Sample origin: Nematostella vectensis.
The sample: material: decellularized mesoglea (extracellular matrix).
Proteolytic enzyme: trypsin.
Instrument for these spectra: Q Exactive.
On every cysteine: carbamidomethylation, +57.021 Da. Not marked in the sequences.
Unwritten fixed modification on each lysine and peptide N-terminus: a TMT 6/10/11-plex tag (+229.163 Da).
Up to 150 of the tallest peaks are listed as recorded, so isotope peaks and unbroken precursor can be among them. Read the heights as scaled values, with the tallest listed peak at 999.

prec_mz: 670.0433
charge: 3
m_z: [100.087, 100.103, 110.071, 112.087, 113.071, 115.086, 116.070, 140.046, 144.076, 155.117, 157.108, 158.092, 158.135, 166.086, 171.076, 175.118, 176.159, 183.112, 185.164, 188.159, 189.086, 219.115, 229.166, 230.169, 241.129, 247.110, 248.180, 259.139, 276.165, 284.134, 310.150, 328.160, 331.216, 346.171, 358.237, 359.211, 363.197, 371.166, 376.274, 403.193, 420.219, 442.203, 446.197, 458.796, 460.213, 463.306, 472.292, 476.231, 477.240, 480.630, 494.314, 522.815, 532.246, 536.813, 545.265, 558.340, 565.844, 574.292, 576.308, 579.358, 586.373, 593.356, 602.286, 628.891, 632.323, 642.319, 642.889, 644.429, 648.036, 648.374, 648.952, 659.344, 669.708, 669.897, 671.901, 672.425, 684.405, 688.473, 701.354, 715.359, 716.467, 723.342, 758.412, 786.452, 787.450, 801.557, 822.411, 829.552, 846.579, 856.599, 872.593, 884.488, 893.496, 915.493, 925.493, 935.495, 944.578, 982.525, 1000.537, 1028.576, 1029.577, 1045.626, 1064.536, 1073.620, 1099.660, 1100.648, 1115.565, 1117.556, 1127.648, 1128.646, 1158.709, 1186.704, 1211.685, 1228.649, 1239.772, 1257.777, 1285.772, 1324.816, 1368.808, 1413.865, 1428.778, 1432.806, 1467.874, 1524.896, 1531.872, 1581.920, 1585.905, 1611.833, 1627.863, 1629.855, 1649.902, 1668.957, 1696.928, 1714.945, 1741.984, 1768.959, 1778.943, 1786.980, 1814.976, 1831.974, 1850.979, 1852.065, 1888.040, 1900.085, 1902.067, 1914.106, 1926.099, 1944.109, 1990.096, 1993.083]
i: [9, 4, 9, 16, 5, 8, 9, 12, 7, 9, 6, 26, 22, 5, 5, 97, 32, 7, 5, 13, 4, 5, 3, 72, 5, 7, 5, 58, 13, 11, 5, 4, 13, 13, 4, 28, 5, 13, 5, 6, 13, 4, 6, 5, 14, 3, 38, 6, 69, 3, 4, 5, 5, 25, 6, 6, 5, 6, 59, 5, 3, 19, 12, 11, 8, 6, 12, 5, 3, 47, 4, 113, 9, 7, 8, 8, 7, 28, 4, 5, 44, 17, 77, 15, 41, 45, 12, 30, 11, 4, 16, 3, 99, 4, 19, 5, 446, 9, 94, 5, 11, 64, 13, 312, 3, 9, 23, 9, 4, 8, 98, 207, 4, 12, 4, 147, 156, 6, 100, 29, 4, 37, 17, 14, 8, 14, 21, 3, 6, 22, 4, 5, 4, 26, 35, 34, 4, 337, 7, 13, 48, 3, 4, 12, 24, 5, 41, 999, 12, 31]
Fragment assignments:
175.12 → y1
276.17 → y2
363.20 → y3
420.22 → y4
477.24 → y5
576.31 → y6
723.34 → y7
822.41 → y8
935.50 → y9
1064.54 → y10
1649.90 → y13
359.21 → b1
716.47 → b2
829.55 → b3
944.58 → b4
1073.62 → b5
1186.70 → b6
1285.77 → b7
1432.81 → b8
1531.87 → b9
157.11 → y1-H2O
158.09 → y1-NH3
259.14 → y2-NH3
346.17 → y3-NH3
403.19 → y4-NH3
460.21 → y5-NH3
659.34 → y7-CH4SO
758.41 → y8-CH4SO
1000.54 → y10-CH4SO
1115.57 → y11-CH4SO
1228.65 → y12-CH4SO
1585.91 → y13-CH4SO
1368.81 → b8-CH4SO
1467.87 → b9-CH4SO
1524.90 → b10-CH4SO
1581.92 → b11-CH4SO
1668.96 → b12-CH4SO
1714.95 → b12-H2O
331.22 → a1
688.47 → a2
801.56 → a3
1045.63 → a5
1158.71 → a6
1257.78 → a7
586.37 → int KID
112.09 → imm(R-NH3)
230.17 → intact tag
Match: EKIDEIVM[+15.9949]VGGSTR, almost certain
Modifications: oxidation on M8; Share of listed intensity explained: 52%; Bonds covered: 13 of 13; Protein match: Heat shock protein 70 (NEMVEDRAFT_v1g195315, A7T144); Position in protein: 330-343